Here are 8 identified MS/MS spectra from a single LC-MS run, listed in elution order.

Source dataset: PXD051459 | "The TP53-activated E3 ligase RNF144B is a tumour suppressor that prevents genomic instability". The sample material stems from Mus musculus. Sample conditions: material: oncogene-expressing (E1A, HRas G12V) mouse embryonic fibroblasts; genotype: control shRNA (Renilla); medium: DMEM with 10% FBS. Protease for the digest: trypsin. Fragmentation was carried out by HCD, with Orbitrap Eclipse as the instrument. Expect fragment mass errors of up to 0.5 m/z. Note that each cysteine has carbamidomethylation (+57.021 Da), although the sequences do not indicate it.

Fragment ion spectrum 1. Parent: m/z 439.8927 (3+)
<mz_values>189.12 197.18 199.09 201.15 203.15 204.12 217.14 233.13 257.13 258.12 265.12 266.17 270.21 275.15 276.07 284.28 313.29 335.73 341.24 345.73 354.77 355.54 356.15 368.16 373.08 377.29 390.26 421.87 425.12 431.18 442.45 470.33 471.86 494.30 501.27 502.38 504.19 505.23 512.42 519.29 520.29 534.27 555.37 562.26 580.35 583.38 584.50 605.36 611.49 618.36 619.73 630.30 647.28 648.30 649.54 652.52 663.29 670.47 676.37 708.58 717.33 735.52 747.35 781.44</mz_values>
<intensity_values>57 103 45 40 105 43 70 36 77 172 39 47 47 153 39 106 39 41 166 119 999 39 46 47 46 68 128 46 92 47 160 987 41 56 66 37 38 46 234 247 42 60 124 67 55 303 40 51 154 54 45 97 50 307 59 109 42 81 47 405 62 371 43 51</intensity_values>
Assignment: RIAELSEEDQK [99%]
Mods: none
Source protein: GTP-binding protein 4 (Gtpbp4, Q99ME9)
Protein positions: 295-305
Organism: Mus musculus
Assigned peaks:
| m/z | ion |
|---|---|
| 258.12 | y2-NH3 |
| 270.21 | b2 |
| 275.15 | y2 |
| 313.29 | a3 |
| 335.73 | b6^2 |
| 341.24 | b3 |
| 368.16 | y6^2 |
| 390.26 | y3 |
| 425.12 | y7^2 |
| 470.33 | b4 |
| 501.27 | y4-H2O |
| 519.29 | y4 |
| 520.29 | y4+i |
| 583.38 | b5 |
| 584.50 | b5+i |
| 630.30 | y5-H2O |
| 648.30 | y5 |
| 670.47 | b6 |
| 735.52 | y6 |
| 781.44 | b7-H2O |

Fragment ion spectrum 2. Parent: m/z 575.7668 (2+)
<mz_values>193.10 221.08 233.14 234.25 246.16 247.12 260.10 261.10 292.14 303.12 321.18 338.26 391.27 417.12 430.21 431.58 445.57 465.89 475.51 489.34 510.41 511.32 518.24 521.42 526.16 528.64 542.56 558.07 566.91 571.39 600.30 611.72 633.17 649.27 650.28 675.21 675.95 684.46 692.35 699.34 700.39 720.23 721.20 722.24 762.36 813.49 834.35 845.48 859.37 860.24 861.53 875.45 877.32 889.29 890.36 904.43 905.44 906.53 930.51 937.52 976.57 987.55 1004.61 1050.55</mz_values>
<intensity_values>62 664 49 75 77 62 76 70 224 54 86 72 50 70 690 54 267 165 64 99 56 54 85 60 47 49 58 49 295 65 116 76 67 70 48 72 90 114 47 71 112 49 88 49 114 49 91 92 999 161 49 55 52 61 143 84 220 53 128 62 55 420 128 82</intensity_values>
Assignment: YGAPEDEELK [99%]
Mods: none
Source protein: Tubulin-specific chaperone E (Tbce, Q8CIV8)
Protein positions: 422-431
Organism: Mus musculus
Assigned peaks:
| m/z | ion |
|---|---|
| 193.10 | a2 |
| 221.08 | b2 |
| 260.10 | y2 |
| 292.14 | b3 |
| 430.21 | y7^2 |
| 465.89 | y8^2 |
| 518.24 | b5 or y4 |
| 566.91 | precursor-H2O^2 |
| 762.36 | y6 |
| 859.37 | y7 |
| 860.24 | y7+i |
| 930.51 | y8 |
| 987.55 | y9 |

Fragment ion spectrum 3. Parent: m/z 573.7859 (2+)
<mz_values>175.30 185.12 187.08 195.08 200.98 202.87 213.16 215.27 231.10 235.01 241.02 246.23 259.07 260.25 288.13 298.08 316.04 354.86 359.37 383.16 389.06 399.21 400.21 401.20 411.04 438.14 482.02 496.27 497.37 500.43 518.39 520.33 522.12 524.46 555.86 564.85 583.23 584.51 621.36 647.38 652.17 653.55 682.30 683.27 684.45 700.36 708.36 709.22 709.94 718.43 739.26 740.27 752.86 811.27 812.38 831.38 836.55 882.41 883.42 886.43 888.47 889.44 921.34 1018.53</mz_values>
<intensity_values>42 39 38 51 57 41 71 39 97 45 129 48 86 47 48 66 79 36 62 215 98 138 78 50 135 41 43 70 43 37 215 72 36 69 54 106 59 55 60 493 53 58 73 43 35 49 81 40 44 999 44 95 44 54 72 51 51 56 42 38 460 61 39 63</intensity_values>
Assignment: EEGLAEETLR [99%]
Mods: none
Source protein: WASH complex subunit 4 (Washc4, Q3UMB9)
Protein positions: 959-968
Organism: Mus musculus
Assigned peaks:
| m/z | ion |
|---|---|
| 175.30 | y1 |
| 231.10 | a2 |
| 241.02 | b2-H2O |
| 259.07 | b2 |
| 298.08 | b3-H2O |
| 316.04 | b3 |
| 389.06 | y3 |
| 411.04 | b4-H2O |
| 518.39 | y4 |
| 564.85 | precursor-H2O^2 |
| 647.38 | y5 |
| 700.36 | y6-H2O |
| 718.43 | y6 |
| 740.27 | b7-H2O |
| 888.47 | y8 |
| 889.44 | y8+i |

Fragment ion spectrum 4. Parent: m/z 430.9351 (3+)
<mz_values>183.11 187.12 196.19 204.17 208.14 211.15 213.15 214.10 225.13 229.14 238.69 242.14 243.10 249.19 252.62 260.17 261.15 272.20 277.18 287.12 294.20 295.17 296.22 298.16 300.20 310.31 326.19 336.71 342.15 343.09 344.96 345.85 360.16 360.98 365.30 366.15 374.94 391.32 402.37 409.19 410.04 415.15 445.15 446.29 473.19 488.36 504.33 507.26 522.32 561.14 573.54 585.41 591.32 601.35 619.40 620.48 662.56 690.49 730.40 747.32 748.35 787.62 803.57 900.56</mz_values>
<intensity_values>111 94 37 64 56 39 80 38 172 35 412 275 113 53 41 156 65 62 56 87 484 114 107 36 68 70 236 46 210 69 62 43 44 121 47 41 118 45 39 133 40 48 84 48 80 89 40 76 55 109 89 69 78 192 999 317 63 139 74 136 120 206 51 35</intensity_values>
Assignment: RHPLSVLLDLK [99%]
Mods: none
Source protein: THO complex subunit 5 homolog (Thoc5, Q8BKT7)
Protein positions: 343-353
Organism: Mus musculus
Assigned peaks:
| m/z | ion |
|---|---|
| 242.14 | y2-H2O |
| 260.17 | y2 |
| 277.18 | b2-NH3 |
| 294.20 | b2 |
| 391.32 | b3 |
| 402.37 | b7^2 |
| 488.36 | y4 |
| 504.33 | b4 |
| 591.32 | b5 |
| 601.35 | y5 |
| 690.49 | b6 |
| 787.62 | y7 |
| 803.57 | b7 |
| 900.56 | y8 |

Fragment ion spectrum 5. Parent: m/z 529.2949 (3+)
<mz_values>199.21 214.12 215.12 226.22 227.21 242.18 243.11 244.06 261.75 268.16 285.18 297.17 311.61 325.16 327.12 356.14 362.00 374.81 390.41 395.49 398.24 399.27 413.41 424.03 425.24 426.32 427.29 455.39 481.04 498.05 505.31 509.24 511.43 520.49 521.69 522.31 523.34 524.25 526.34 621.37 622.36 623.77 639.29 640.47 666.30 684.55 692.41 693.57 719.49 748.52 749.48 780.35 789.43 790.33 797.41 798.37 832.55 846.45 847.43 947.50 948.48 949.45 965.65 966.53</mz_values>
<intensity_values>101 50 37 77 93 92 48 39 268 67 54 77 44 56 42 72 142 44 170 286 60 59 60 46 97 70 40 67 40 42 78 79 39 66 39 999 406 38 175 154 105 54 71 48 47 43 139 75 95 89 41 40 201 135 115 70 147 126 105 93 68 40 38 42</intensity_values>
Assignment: LQNVAITGPAVPYSR [99%]
Mods: none
Source protein: E3 ubiquitin-protein ligase NEDD4 (Nedd4, P46935)
Protein positions: 493-507
Organism: Mus musculus
Assigned peaks:
| m/z | ion |
|---|---|
| 214.12 | a2 |
| 242.18 | b2 |
| 261.75 | y4^2 |
| 356.14 | b3 |
| 362.00 | b7-H2O^2 |
| 390.41 | b8-H2O^2 |
| 395.49 | y7^2 |
| 425.24 | y3 |
| 455.39 | b4 |
| 522.31 | y4 |
| 523.34 | y4+i |
| 526.34 | b5 |
| 621.37 | y5 |
| 692.41 | y6 |
| 693.57 | y6+i |
| 789.43 | y7 |
| 797.41 | b8 |
| 798.37 | b8+i |
| 846.45 | y8 |
| 947.50 | y9 |
| 948.48 | y9+i |
| 965.65 | b10 |

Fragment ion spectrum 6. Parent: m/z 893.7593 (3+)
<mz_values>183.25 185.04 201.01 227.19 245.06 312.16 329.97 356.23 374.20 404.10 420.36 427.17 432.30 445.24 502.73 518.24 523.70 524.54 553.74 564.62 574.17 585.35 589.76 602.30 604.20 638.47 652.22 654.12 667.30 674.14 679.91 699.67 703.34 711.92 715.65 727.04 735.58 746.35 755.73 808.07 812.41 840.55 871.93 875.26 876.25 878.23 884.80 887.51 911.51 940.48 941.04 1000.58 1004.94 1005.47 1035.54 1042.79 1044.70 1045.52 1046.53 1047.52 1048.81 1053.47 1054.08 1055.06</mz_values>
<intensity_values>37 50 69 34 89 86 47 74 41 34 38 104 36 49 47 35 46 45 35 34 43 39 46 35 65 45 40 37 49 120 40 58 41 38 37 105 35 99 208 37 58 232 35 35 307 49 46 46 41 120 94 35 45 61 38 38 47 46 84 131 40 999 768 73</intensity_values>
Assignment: EAEDEPEEAGLGPGARPGGLSGLWER [90%]
Mods: none
Source protein: Zinc finger HIT domain-containing protein 2 (Znhit2, Q9QY66)
Protein positions: 76-101
Organism: Mus musculus
Assigned peaks:
| m/z | ion |
|---|---|
| 201.01 | b2 |
| 312.16 | b3-H2O |
| 427.17 | b4-H2O |
| 445.24 | b4 |
| 574.17 | b5 |
| 585.35 | y4-H2O |
| 727.04 | y14^2 or b15^2 |
| 755.73 | y15^2 |
| 840.55 | y17^2 |
| 876.25 | y18^2 |
| 940.48 | y19^2 |
| 1053.47 | y21^2 |

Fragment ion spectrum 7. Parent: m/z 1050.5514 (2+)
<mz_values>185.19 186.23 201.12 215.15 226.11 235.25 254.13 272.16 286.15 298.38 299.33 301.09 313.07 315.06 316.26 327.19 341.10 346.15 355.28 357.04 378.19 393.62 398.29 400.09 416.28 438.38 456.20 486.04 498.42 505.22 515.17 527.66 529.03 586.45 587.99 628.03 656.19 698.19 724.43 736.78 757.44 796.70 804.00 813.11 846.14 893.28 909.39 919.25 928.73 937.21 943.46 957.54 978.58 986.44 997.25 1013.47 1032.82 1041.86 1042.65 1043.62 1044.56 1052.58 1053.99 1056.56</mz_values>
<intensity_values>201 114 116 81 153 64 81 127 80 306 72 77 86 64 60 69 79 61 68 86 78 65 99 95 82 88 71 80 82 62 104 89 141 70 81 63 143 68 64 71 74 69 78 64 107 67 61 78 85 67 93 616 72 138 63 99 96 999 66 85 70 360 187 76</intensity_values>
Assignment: RQLEESVDSLGEELVQLR [99%]
Mods: none
Source protein: Kinesin-1 heavy chain (Kif5b, Q61768)
Protein positions: 658-675
Organism: Mus musculus
Assigned peaks:
| m/z | ion |
|---|---|
| 398.29 | b3 |
| 416.28 | y3 |
| 515.17 | y4 |
| 529.03 | y9^2 |
| 656.19 | b5 |
| 757.44 | y6 |
| 943.46 | y8 |
| 957.54 | b8 |
| 1041.86 | precursor-H2O^2 |
| 1056.56 | y9 |

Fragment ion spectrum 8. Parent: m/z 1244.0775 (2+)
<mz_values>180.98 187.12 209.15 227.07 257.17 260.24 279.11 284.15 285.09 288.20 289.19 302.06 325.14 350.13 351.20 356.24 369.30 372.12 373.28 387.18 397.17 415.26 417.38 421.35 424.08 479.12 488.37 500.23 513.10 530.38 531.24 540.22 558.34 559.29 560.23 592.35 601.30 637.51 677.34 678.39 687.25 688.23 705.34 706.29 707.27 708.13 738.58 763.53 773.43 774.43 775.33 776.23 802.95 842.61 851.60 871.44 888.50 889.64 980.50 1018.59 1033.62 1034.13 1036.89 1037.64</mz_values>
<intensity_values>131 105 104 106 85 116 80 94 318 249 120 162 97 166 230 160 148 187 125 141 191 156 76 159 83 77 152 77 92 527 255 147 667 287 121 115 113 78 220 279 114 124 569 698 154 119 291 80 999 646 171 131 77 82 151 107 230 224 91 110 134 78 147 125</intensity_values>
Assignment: EDGILCCQGECQWLHLDLIK [90%]
Mods: only the fixed ones
Source protein: Spermidine synthase (Srm, Q64674)
Protein positions: 199-218
Organism: Mus musculus
Assigned peaks:
| m/z | ion |
|---|---|
| 227.07 | b2-H2O |
| 260.24 | y2 |
| 284.15 | b3-H2O |
| 302.06 | b3 |
| 356.24 | y3-NH3 |
| 387.18 | a4 |
| 397.17 | b4-H2O |
| 415.26 | b4 |
| 488.37 | y4 |
| 500.23 | a5 |
| 601.30 | y5 |
| 688.23 | b6 |
| 738.58 | y6 |
| 851.60 | y7 |
| 980.50 | y15^2 |
| 1033.62 | b9 |